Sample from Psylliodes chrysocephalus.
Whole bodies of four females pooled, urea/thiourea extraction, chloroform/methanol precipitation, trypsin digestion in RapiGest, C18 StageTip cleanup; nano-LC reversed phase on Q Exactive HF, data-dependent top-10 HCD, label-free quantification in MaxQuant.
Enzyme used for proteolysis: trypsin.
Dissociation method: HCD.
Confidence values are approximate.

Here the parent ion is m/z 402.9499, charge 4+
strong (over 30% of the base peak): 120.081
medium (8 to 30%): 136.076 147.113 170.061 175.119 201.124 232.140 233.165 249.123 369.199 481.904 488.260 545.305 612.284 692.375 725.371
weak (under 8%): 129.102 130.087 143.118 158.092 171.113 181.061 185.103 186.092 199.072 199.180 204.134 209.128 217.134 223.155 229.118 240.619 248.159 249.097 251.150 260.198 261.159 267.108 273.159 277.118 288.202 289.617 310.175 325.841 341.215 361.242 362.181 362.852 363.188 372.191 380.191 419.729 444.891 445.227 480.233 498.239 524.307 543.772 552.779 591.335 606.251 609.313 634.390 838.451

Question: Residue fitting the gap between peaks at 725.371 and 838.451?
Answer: Observed 113.080, residue mass 113.084, matched to leucine or isoleucine (L/I).

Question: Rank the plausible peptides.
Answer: FEDIEHLLNEHGR
Estimated confidence: 0.99
Not ruled out: none close

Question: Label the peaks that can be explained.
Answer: 120.081 imm F, 158.092 y1-NH3, 175.119 y1, 185.103 y3++, 201.124 DI-CO internal, 223.155 HL-CO internal, 229.118 DI internal, 232.140 y2, 240.619 y4-H2O++, 249.097 EH-H2O internal, 249.123 a2, 251.150 HL internal, 267.108 EH internal, 277.118 b2, 325.841 y8+++, 341.215 LLN internal, 362.181 IEH-H2O internal, 363.188 y6++, 369.199 y3, 380.191 IEH internal, 419.729 y7++, 444.891 y11+++, 445.227 y11+++ isotope, 480.233 y4-H2O, 488.260 y8++, 498.239 y4, 543.772 y9-H2O++, 552.779 y9++, 609.313 y10++, 612.284 y5, 725.371 y6, 838.451 y7

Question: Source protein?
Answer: RRM domain-containing protein (PSYICH_LOCUS3163, A0A9P0G9Z4), residues 124 to 136.

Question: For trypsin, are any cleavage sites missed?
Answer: No site was missed.

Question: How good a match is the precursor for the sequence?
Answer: +0.8 ppm, based on a calculated m/z of 402.9496.